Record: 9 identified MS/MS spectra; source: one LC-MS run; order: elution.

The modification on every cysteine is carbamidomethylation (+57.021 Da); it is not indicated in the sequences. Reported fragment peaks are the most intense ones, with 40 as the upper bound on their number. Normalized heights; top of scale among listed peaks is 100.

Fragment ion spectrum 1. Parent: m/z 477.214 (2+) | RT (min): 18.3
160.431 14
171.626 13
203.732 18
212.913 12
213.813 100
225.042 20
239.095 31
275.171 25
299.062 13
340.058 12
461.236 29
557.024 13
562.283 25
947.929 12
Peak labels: 275.171: y3 +GAK, 461.236: y5 +GE, 562.283: y6 +T
Call: EDFTGEGAK 0.90

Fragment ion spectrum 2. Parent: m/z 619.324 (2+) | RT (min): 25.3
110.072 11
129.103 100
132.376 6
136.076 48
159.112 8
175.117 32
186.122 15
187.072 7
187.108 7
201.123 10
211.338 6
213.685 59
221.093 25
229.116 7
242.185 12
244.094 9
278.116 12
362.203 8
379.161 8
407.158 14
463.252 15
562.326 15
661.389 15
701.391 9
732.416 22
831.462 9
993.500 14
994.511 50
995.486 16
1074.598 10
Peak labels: 362.203: y4, 463.252: y5 +T, 562.326: y6 +V, 661.389: y7 +V, 732.416: y8 +A, 1074.598: y12, 221.093: b2 +YG, 278.116: b3 +G, 407.158: b4 +E, 129.103: y1-18, 379.161: a4, 244.094: internal GGE, 136.076: Imm-Y
Call: YGGEVAVVTGASK 0.99

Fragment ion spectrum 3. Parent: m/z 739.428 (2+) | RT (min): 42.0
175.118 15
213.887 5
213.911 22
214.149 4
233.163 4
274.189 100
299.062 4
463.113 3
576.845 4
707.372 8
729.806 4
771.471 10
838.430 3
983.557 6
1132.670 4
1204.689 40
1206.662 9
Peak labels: 175.118: y1 +R, 274.189: y2 +V, 771.471: y7, 983.557: y9 +PD, 707.372: b7, 1204.689: b12
Call: VPAARPDVAVLDVR 0.90

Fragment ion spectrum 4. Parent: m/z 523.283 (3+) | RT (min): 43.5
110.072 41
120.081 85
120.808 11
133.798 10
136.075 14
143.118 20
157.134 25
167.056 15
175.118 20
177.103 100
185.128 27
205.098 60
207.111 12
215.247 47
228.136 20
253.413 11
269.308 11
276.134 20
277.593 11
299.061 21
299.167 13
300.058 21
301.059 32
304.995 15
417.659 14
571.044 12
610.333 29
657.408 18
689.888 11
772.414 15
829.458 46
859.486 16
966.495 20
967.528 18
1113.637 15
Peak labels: 175.118: y1 +R, 657.408: y6, 829.458: y8 +GD, 966.495: y9 +H, 205.098: b2 +GF, 276.134: b3 +A, 177.103: a2, 157.134: internal LA-28, 185.128: internal LA, 228.136: internal AVG, 110.072: Imm-H, 120.081: Imm-F
Call: GFAVGAVHGDLGQLAR 0.90

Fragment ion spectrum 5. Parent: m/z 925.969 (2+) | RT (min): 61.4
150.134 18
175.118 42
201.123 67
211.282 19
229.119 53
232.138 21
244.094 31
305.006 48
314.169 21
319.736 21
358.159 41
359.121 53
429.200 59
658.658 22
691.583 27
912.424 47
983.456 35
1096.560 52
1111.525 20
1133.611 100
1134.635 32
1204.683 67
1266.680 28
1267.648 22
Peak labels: 175.118: y1 +R, 232.138: y2 +G, 912.424: y9, 983.456: y10 +A, 1096.560: y11 +I, 1266.680: y13 +AV, 359.121: b4, 244.094: internal GDA
Call: DGDAILAVIAGSAVNHDGR 0.90

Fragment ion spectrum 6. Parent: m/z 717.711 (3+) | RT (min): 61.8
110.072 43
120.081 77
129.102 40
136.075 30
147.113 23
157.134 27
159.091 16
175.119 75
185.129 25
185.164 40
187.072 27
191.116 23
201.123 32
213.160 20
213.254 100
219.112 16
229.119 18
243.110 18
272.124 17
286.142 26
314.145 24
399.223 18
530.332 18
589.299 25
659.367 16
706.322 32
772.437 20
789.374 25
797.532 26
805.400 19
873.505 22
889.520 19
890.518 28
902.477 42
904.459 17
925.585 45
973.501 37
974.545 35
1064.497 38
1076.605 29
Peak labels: 147.113: y1 +K, 530.332: y6, 659.367: y7 +E, 873.505: y9 +TL, 974.545: y10 +T, 1064.497: b10, 589.299: b11(2+) +I, 129.102: y1-18, 201.123: y2-17, 120.081: Imm-F
Call: SGSIKFDDVDITTLEGAALAK 0.90

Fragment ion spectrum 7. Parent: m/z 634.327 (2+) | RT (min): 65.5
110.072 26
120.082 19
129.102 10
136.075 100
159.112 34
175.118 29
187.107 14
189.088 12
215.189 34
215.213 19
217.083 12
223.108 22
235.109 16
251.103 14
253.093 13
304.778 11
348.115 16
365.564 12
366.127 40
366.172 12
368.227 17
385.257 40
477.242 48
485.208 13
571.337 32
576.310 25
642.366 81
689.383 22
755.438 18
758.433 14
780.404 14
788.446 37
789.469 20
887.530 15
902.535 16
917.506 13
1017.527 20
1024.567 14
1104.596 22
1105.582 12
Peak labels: 175.118: y1 +R, 385.257: y3 +PI, 571.337: y4 +W, 642.366: y5 +A, 902.535: y7 +FI, 1104.596: y9 +SD, 251.103: b2 +YS, 366.127: b3 +D, 368.227: y3-17, 348.115: b3-18, 223.108: a2, 120.082: Imm-F, 136.075: Imm-Y
Call: YSDFIAWPIR 0.99

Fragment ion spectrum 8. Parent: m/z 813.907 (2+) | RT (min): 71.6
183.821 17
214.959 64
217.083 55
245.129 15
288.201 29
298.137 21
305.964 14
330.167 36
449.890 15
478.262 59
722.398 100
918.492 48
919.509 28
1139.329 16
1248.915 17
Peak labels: 478.262: y4, 722.398: y6 +PF, 918.492: y8 +PV, 217.083: b2 +TD, 330.167: b3 +I, 245.129: internal PF
Call: TDIYTDPVPFPSFK 0.90

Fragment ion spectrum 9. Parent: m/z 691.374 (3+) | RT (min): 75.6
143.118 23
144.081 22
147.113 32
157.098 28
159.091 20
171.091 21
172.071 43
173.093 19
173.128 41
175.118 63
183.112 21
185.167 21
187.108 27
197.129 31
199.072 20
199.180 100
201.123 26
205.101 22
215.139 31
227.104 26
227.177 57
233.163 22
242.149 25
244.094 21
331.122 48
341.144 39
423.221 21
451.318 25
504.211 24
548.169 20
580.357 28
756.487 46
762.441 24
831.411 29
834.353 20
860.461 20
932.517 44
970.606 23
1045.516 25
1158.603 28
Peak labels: 147.113: y1 +K, 423.221: y3 +FE, 831.411: y7, 1045.516: y9 +TL, 1158.603: y10 +I, 227.177: b2 +LL, 199.180: a2, 341.144: internal PNE, 504.211: internal PNEY
Call: LLAPNEYIITLGVHDFEK 0.90

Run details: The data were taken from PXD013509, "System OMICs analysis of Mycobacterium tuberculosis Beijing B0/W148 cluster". Material from Mycobacterium tuberculosis was analysed. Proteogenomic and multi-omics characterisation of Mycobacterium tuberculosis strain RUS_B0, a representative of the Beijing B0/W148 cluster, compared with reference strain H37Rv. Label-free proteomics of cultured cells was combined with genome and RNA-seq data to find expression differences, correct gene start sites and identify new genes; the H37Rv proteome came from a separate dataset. Cells grown statically in Middlebrook 7H9 with OADC, bead-beating lysis, SDS/DTT, 1D SDS-PAGE, in-gel trypsin digestion (fractionated or total load), C18 cleanup; nano-LC C18 with Q Exactive HF, data-dependent top-25 HCD. The sample: material: cells; medium: Middlebrook 7H9 with OADC; extract: whole-cell lysate, in-gel trypsin digest. The proteins had been digested by trypsin.